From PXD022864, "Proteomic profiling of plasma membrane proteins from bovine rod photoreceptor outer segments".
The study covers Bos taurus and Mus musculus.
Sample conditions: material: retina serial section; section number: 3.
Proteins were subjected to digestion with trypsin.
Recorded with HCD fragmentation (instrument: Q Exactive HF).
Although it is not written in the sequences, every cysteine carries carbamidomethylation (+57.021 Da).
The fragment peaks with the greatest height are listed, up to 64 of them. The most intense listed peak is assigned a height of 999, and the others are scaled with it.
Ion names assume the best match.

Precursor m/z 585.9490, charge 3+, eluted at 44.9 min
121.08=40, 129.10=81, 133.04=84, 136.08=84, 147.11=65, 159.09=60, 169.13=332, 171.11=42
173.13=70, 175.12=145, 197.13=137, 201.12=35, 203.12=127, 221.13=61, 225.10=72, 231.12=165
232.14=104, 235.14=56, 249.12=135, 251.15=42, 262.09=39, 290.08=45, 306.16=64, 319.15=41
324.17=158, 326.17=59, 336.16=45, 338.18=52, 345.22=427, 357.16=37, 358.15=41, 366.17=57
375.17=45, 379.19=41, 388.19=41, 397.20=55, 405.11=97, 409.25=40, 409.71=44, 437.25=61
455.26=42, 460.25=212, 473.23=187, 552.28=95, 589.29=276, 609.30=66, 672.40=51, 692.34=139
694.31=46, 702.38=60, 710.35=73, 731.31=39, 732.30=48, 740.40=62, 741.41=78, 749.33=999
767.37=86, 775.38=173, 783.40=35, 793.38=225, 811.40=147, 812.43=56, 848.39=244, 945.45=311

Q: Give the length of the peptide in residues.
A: Residue count: 16.

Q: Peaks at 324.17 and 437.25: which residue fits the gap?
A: Peak-to-peak difference 113.08; matches leucine or isoleucine (L/I), residue mass 113.08.

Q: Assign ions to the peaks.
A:
133.04: imm. C(cam)
169.13: internal PV-CO
171.11: internal IG
175.12: y1
197.13: internal PV
225.10: internal SH
232.14: y2
251.15: internal HL
262.09: internal CE-CO
290.08: internal CE
306.16: b3-H2O
324.17: b3
338.18: internal SHL
345.22: y3
357.16: internal PVC
375.17: y6++
397.20: b8-H2O++
405.11: internal CED
409.25: a4
437.25: b4
460.25: y4
473.23: y8++
552.28: b5
589.29: y5
609.30: b6
692.34: b7-H2O
710.35: b7
731.31: y6-H2O
732.30: y6-NH3
749.33: y6
783.40: a8
793.38: b8-H2O
811.40: b8
848.39: y7
945.45: y8

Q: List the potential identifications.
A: VSHLDGTTPVCEDIGR (99%)

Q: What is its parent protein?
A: Cytochrome b-c1 complex subunit 1, mitochondrial (UQCRC1, P31800, Bos taurus), residues 400 to 415; the same sequence is also encoded elsewhere (other genes: 1).

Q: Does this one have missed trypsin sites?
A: No site was missed.

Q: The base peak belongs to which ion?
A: The annotation at m/z 749.33 is y6, which stands for the last 6 residues (CEDIGR), charge 1+.